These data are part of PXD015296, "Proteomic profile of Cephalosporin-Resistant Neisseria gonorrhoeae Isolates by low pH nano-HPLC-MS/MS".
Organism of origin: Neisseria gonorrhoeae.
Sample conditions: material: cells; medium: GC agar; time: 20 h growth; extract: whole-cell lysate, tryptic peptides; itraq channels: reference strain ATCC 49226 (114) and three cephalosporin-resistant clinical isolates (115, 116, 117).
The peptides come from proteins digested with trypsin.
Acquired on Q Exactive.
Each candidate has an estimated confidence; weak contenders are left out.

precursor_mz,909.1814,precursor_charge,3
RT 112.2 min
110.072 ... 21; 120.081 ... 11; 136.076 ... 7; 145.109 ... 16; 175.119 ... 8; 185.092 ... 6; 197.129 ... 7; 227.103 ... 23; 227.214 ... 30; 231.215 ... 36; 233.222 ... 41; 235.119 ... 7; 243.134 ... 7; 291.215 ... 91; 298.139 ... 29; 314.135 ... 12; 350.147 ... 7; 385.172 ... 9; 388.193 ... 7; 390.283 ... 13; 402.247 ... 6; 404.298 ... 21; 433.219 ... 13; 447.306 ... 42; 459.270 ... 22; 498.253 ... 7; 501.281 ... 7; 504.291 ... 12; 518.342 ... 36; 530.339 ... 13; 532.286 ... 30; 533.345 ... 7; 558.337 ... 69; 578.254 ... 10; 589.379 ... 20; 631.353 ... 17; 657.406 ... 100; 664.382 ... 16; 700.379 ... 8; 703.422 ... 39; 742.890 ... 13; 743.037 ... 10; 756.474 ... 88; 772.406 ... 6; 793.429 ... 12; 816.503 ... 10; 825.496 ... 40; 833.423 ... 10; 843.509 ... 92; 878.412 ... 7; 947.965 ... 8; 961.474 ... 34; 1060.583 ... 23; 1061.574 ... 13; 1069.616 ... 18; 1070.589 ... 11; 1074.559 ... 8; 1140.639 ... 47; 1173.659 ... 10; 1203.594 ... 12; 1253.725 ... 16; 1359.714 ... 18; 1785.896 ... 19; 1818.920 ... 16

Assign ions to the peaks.
y(1) 291.215
y(2) 390.283
y(3) 447.306
y(4) 518.342
y(5) 589.379
y(6) 703.422
y(7) 816.503
y(9) 1060.583
y(10) 1173.659
y(12) 1359.714
b(3) 402.247
b(4) 459.270
b(5) 558.337
b(6) 657.406
b(7) 756.474
b(8) 843.509
b(11) 1140.639
b(12) 1253.725
b(8)-H2O 825.496
a(5) 530.339
internal-SP 185.092
internal-PE 227.103
internal-EI 243.134
internal-PEA 298.139
internal-SPE 314.135
internal-SPEA 385.172
intact tag 145.109

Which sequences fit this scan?
1. (+144.10)-IGSGVVVSPEALLGEIDELNAAGVK(+144.10), 99%